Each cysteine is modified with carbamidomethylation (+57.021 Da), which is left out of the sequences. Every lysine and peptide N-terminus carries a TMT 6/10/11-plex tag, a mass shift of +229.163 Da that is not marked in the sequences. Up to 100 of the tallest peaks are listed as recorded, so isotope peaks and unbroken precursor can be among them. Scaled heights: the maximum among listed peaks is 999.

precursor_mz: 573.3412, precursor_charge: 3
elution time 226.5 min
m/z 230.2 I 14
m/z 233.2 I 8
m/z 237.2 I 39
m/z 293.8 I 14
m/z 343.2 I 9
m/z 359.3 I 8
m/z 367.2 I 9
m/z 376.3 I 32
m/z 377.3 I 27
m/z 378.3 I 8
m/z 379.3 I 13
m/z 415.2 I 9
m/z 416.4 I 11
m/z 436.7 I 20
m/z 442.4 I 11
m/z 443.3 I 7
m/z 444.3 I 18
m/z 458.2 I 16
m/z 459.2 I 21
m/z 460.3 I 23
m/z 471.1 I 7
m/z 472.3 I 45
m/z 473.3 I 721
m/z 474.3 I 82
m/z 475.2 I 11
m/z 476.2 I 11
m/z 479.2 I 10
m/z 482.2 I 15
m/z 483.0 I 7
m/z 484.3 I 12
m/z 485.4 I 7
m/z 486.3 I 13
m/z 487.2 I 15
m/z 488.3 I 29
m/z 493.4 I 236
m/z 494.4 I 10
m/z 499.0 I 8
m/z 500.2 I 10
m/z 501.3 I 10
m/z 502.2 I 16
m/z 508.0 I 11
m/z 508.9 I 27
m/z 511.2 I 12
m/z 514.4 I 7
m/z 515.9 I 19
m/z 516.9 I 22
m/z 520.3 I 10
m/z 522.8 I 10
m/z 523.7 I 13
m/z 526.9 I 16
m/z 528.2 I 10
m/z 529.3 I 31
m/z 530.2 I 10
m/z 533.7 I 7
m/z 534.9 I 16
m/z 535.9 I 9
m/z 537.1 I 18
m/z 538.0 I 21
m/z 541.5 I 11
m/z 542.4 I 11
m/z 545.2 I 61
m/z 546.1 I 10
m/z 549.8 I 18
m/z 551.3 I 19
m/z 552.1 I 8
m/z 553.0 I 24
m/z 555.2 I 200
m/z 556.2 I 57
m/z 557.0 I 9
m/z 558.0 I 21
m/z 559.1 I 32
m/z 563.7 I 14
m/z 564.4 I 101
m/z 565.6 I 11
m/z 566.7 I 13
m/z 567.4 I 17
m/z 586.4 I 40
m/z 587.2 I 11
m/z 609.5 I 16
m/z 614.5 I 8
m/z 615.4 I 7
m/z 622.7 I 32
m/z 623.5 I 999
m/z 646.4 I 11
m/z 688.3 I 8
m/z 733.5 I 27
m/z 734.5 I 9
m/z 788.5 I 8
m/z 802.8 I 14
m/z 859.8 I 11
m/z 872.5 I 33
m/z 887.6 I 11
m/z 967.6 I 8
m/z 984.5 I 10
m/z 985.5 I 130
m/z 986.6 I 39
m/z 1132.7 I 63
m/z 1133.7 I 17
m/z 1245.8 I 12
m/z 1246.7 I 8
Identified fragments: y1 = 376.3; y2 = 473.3; y2²⁺ = 237.2; y3 = 586.4; y4 = 733.5; b6 = 872.5; b7 = 985.5; b7²⁺ = 493.4; b8 = 1132.7; b9²⁺ = 623.5; y2 iso1 = 474.3; y3 iso1 = 587.2; y4 iso1 = 734.5; b7 iso1 = 986.6; b8 iso1 = 1133.7
ID: DIELDGLFIPK - 0.99
Modified residues: only the fixed ones; Elemental formula: C75[13C]8H134N14[15N]2O22; Mass error: -2.9 ppm; Bonds covered: 5 of 10; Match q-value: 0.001; Organism: Rattus norvegicus; Precursor neutral mass: 1717.002 Da

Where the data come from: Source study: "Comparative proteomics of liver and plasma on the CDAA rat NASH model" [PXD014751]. This one is from Rattus norvegicus. Experimental condition: strain: Han Wistar (RjHan:WI); time: 12 weeks on diet; diet: CDAA and CSAA animals mixed in one TMT plex. Cleavage enzyme: trypsin. Tandem mass spectra were obtained on Orbitrap Fusion Lumos by means of CID fragmentation. The fragment scans are low resolution (about ±0.5 m/z).